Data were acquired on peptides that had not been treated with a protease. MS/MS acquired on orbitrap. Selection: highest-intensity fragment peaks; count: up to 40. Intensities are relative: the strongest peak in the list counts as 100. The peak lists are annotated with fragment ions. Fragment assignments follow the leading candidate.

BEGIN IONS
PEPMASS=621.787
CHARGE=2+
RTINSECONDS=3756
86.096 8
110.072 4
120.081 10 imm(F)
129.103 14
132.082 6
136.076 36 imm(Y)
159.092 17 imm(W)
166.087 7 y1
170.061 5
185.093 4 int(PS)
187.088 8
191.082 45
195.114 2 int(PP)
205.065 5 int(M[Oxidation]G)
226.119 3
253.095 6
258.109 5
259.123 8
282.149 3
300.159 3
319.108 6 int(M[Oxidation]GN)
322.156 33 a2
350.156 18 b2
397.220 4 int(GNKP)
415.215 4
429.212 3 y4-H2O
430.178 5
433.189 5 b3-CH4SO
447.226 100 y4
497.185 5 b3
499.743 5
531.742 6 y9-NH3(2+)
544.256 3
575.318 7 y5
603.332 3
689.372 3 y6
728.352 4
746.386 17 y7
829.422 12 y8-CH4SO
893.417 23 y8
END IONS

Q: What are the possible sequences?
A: {"YWM[Oxidation]GNKPPSF": "confident"}

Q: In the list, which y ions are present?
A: y1, y4, y5, y6, y7 and y8.

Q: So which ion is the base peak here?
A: m/z 447.226 is due to y4, that is, the last 4 residues (PPSF), charge 1+.

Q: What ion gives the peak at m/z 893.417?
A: m/z 893.417 = y8; the last 8 residues (MGNKPPSF), charge 1+.